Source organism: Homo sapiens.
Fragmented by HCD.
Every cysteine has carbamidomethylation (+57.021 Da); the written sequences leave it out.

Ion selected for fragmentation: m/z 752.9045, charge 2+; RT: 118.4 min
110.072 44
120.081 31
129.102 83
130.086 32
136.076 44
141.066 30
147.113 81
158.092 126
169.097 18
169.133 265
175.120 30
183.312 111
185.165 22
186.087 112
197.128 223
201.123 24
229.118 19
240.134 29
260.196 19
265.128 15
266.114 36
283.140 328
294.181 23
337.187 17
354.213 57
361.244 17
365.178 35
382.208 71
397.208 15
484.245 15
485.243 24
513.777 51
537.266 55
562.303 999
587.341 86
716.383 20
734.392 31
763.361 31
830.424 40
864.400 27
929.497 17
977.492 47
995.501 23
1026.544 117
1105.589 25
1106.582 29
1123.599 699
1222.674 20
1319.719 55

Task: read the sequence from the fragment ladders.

Neutral precursor mass: 1503.794 Da, from m/z 752.9045 at charge 2+.

y ions in order from the C-terminus, measured from water plus a proton (19.018):
y1 147.113: +128.095 = K
y2 260.196: +113.083 = L/I
y3 361.244: +101.048 = T
y5 587.341: +226.097 = a mass that would fit E + P
y6 716.383: +129.042 = E
y7 830.424: +114.041 = N
y8 929.497: +99.073 = V
y9 1026.544: +97.047 = P
y10 1123.599: +97.055 = P
y11 1222.674: +99.075 = V
y12 1319.719: +97.045 = P
The last y ion falls 185.08 short of MH+, which corresponds to a mass that would fit A + N, or G + Q

Reading from the N-terminal end, the b series starts at a proton (1.007):
b2 186.087: +185.080 = a mass that would fit A + N, or G + Q
b3 283.140: +97.053 = P
b4 382.208: +99.068 = V

Combined: [185.080]PVPPVNE[226.097]TLK. These steps give only the mass of each gap. Read L as L or I.

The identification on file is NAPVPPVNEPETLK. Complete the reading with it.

The gap of 185.080 is NA, calculated 185.080.
The gap of 226.097 is PE, calculated 226.095.
Peptide mass: 1503.793 Da (calculated).

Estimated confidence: 0.99
Peak labels: y10++ at 562.303, y10+ at 1123.599, b3+ at 283.140, PV-CO internal at 169.133, PV internal at 197.128, a2+ at 158.092, y9+ at 1026.544, b2+ at 186.087, y5+ at 587.341, y1-H2O+ at 129.102, y1+ at 147.113, b4+ at 382.208, a4+ at 354.213, PPVNE internal at 537.266, y12+ at 1319.719, y9++ at 513.777, y7+ at 830.424, b3-NH3+ at 266.114, b4-NH3+ at 365.178, y1-NH3+ at 130.086, y10-NH3+ at 1106.582, y10-H2O+ at 1105.589, PVP internal at 294.181, y6+ at 716.383, y11+ at 1222.674, y2+ at 260.196, AP internal at 169.097, y8+ at 929.497, y3+ at 361.244, b3-H2O+ at 265.128